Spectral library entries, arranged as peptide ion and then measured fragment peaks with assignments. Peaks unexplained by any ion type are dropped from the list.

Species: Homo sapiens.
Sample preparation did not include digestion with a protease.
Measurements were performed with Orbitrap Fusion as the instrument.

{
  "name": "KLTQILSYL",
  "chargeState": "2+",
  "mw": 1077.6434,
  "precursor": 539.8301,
  "peak_list": [[84.081,10,"immonium K-NH3"],[86.097,69,"immonium L/I"],[101.071,4,"immonium Q"],[132.103,42,"y1"],[136.076,88,"immonium Y"],[173.129,4,"internal-LS-CO"],[183.114,3,"internal-LS-H2O"],[199.182,6,"internal-IL-CO"],[201.125,2,"internal-LS"],[223.110,18,"internal-SY-CO"],[227.176,4,"internal-IL"],[242.150,2,"internal-QI"],[242.187,3,"b2"],[251.105,10,"internal-SY"],[295.168,31,"y2"],[325.188,3,"internal-LTQ-H2O"],[343.200,9,"internal-LTQ"],[343.236,4,"b3"],[382.200,17,"y3"],[383.747,6,"b7-H2O^2+"],[392.753,3,"b7^2+"],[456.287,7,"internal-LTQI"],[471.295,7,"b4"],[495.285,10,"y4"],[530.830,3,"parent-H2O^2+"],[556.385,6,"a5"],[584.382,27,"b5"],[697.467,55,"b6"],[766.488,31,"b7-H2O"],[784.498,62,"b7"],[929.551,28,"b8-H2O"],[947.562,93,"b8"],[1078.661,100,"parent"]]
}
Confidence in the match: confident

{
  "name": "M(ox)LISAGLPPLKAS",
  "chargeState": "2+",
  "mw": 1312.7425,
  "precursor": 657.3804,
  "peak_list": [[233.132,7,"a2"],[261.127,4,"b2"],[305.183,2,"y3"],[308.197,2,"internal-LPP"],[310.214,2,"b3-CH4SO"],[339.240,1,"internal-PLK"],[374.211,6,"b3"],[436.293,6,"internal-PPLK"],[507.330,1,"internal-PPLKA"],[515.321,1,"y5"],[604.861,2,"b12^2+"],[612.373,20,"y6"],[674.393,1,"a7"],[684.374,1,"b7-H2O"],[702.387,8,"b7"],[782.476,1,"y8"],[835.511,1,"y9-H2O"],[853.515,2,"y9"],[940.549,9,"y10"],[1009.573,2,"b10"],[1053.634,2,"y11"],[1313.750,100,"parent"]]
}
Confidence in the match: confident

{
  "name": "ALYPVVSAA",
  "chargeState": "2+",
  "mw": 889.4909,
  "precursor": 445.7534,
  "peak_list": [[86.096,67,"immonium L/I"],[136.075,77,"immonium Y"],[157.133,55,"a2"],[161.092,38,"y2"],[185.128,33,"b2"],[248.124,26,"y3"],[296.197,26,"internal-PVV"],[347.192,7,"y4"],[348.192,17,"b3"],[360.192,14,"internal-YPV"],[383.229,8,"internal-PVVS"],[454.266,6,"internal-PVVSA"],[459.259,6,"internal-YPVV"],[525.303,3,"y6-H2O"],[543.312,36,"y6"],[615.386,8,"a6"],[643.382,50,"b6"],[688.365,4,"y7-H2O"],[706.377,34,"y7"],[712.403,100,"b7-H2O"],[730.415,41,"b7"],[783.440,81,"b8-H2O"],[801.450,21,"b8"]]
}
Confidence in the match: confident